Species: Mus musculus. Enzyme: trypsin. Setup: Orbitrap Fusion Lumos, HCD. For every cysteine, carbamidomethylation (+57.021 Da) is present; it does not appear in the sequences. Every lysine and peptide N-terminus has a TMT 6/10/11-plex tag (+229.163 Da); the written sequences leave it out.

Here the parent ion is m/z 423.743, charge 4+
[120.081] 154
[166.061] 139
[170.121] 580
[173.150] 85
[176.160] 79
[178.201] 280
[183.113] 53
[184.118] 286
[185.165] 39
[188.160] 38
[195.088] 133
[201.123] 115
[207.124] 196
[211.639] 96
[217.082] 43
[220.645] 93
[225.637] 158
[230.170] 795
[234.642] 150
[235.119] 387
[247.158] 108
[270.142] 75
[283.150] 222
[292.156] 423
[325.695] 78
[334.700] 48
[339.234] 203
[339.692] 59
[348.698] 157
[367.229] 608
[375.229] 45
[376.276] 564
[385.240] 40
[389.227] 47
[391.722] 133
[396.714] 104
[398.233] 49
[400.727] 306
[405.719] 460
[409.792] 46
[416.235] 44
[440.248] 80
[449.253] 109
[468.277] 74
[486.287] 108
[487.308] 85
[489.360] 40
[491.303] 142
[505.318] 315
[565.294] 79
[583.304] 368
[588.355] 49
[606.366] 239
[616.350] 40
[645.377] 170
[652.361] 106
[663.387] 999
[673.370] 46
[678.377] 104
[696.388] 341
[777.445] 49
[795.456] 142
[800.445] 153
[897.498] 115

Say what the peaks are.
mz,ion
376.276,y1 +K
505.318,y2 +E
606.366,y3 +T
663.387,y4 +G
800.445,y5 +H
400.727,y5²⁺
897.498,y6 +P
449.253,y6²⁺
367.229,b1 +H
184.118,b1²⁺
468.277,b2 +T
234.642,b2²⁺
583.304,b3 +N[+0.9840]
292.156,b3²⁺
696.388,b4 +L
348.698,b4²⁺
795.456,b5 +V
398.233,b5²⁺
487.308,y2-H2O
588.355,y3-H2O
645.377,y4-H2O
391.722,y5-H2O²⁺
440.248,y6-H2O²⁺
225.637,b2-H2O²⁺
565.294,b3-H2O
283.150,b3-H2O²⁺
678.377,b4-H2O
339.692,b4-H2O²⁺
777.445,b5-H2O
389.227,b5-H2O²⁺
339.234,a1
195.088,internal HG
207.124,internal PH-CO
217.082,internal TN[+0.9840]
235.119,internal PH
230.170,intact tag

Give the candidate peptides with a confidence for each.
1. HTN[+0.9840]LVPHGTEK, almost certain, 99%

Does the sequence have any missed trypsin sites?
No site was missed.

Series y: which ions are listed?
y1, y2, y3, y4, y5 and y6.

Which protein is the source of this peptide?
Murinoglobulin-1 (Mug1, P28665), residues 645 to 655.

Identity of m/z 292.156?
The ion at m/z 292.156 is b3²⁺, corresponding to the first 3 residues (HTN), charge 2+.